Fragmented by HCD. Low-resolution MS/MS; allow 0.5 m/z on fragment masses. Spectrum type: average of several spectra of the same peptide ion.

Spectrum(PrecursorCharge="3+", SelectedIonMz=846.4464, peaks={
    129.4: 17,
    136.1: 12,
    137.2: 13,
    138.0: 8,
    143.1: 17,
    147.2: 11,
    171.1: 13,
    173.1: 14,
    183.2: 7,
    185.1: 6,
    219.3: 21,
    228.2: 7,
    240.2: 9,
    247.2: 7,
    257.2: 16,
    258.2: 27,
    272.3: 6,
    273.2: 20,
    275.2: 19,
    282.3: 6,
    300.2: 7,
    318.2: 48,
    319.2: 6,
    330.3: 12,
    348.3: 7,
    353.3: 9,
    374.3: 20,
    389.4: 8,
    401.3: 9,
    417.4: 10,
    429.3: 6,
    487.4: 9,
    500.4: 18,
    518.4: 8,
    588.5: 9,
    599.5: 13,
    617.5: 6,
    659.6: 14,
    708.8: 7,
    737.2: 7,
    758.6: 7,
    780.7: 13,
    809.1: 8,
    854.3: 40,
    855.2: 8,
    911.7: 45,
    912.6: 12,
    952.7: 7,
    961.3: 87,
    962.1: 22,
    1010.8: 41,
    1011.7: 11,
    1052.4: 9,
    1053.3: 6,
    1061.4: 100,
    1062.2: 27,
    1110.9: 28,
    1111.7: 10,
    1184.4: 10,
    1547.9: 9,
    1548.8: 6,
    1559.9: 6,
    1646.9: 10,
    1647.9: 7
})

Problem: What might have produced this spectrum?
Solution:
- GLFVTVVDFSEENGREVATLVQK (prob. 99%)

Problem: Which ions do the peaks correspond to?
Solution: 1061.4 is y(19)(2+), 961.3 is y(17)(2+), 318.2 is b(3), 911.7 is y(16)(2+), 1010.8 is y(18)(2+), 854.3 is y(15)(2+), 1110.9 is y(20)(2+), 258.2 is y(2)-NH3, 374.3 is y(3), 275.2 is y(2), 500.4 is b(5)-H2O, 143.1 is a(2), 257.2 is y(2)-H2O, 659.6 is y(6), 171.1 is b(2), 780.7 is y(14)(2+), 330.3 is y(6)(2+), 147.2 is y(1), 1184.4 is y(21)(2+), 417.4 is b(4), 487.4 is y(4), 588.5 is y(5), 518.4 is b(5), 389.4 is a(4), 758.6 is y(7), 737.2 is y(13)(2+), 300.2 is b(3)-H2O, 617.5 is b(6), 1559.9 is y(14)

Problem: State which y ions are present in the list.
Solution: y1, y2, y3, y4, y5, y6, y7, y13, y14, y15, y16, y17, y18, y19, y20 and y21.